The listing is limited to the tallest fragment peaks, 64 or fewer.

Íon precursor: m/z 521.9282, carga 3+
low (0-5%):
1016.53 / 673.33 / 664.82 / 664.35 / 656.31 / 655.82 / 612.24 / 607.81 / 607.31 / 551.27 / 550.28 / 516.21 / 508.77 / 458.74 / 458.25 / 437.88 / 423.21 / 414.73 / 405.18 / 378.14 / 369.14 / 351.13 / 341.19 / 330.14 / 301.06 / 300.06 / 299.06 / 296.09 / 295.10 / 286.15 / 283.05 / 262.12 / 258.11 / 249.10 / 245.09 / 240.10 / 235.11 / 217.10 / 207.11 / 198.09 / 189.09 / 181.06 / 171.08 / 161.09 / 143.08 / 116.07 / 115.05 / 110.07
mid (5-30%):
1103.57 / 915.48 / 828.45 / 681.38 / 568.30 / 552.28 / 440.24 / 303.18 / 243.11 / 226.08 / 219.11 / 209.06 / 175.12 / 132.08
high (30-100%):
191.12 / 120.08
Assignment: AFNQSTSFLQHQR (prob. 99%)
Modified residues: none
Monoisotopic mass: 1562.7590 Da
Share of listed intensity explained: 82%
Backbone bonds with an ion: 10 of 12
Protein match: Zinc finger protein 454 (ZNF454, Q8N9F8)
Protein positions: 336-348
Species: Homo sapiens
Order taken from the database: A1-F2, N3-Q4
Fragment assignments:
110.07 → H immonium
120.08 → F immonium
161.09 → internal ST-CO
171.08 → internal ST-H2O
175.12 → y1
189.09 → internal ST
191.12 → a2
207.11 → internal SF-CO
217.10 → internal SF-H2O
219.11 → b2
235.11 → internal SF
243.11 → internal NQ
262.12 → internal FN
286.15 → y2-NH3
303.18 → y2
330.14 → internal NQS
341.19 → y5++
414.73 → y6++
423.21 → y3-NH3
440.24 → y3
458.25 → y7++
508.77 → y8++
550.28 → y4-H2O
551.27 → y4-NH3
552.28 → y9++
568.30 → y4
607.31 → y10-H2O++
607.81 → y10-NH3++
664.35 → y5-NH3
664.82 → y11-NH3++
673.33 → y11++
681.38 → y5
828.45 → y6
915.48 → y7
1016.53 → y8
1103.57 → y9

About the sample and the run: The biological material was derived from Homo sapiens. Enzymatic digestion was performed using trypsin. MS/MS fragmentation: HCD.